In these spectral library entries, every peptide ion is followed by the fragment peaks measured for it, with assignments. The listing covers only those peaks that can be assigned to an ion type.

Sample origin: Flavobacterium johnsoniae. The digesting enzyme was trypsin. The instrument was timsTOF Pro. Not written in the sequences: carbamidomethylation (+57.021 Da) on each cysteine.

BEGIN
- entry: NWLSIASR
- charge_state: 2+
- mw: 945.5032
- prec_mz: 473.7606
mass/charge|RelativeIntensity (%)|Annotation
262.150|1|y2
273.134|17|a2
284.102|5|b2-NH3
301.127|5|b2
316.158|1|y3-NH3
333.190|6|y3
414.218|7|b3
446.274|10|y4
533.304|78|y5
628.371|4|y6-H2O
646.388|100|y6
815.446|7|y7-NH3
832.475|4|y7
END
Reliability: 0.99

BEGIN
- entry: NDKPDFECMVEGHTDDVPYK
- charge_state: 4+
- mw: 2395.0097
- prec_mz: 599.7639
mass/charge|RelativeIntensity (%)|Annotation
213.087|7|int. PD
407.230|50|y3
419.203|12|y7^2+
506.307|14|y4
516.244|19|y9^2+
570.251|20|b5
683.283|14|b11^2+
717.316|44|b6
719.317|8|y6-NH3
722.993|11|y18^3+
775.837|16|y13^2+
837.400|34|y7
846.368|35|b7
1019.931|12|y17^2+
1031.487|16|y9
1143.489|18|y10-NH3
1160.519|57|y10
1259.589|100|y11
1390.642|97|y12
1533.631|7|y13-NH3
2020.839|21|y17-H2O
2281.988|14|y19
END
Reliability: 0.99

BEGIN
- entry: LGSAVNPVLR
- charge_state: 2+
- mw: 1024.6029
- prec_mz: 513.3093
mass/charge|RelativeIntensity (%)|Annotation
299.688|6|y5^2+
301.188|4|a4
329.182|9|b4
376.230|6|y7-NH3^2+
384.740|5|y7^2+
400.257|4|a5
428.253|11|b5
484.327|93|y4
598.370|100|y5
621.332|11|b7-H2O
622.322|4|b7-NH3
697.433|87|y6
768.475|48|y7
855.502|57|y8
894.524|16|y9-H2O
912.530|100|y9
END
Reliability: 0.99

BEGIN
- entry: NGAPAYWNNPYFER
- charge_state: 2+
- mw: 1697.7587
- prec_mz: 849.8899
mass/charge|RelativeIntensity (%)|Annotation
394.177|2|b5-NH3
411.202|2|b5
451.232|6|y3
557.239|3|b6-NH3
711.348|23|y5
719.833|3|y11-H2O^2+
760.344|2|b7
783.853|3|y13-H2O^2+
825.392|7|y6
840.881|2|prec-H2O^2+
939.432|15|y7
988.434|2|b9
1288.564|10|y9
1456.668|100|y11
END
Reliability: 0.99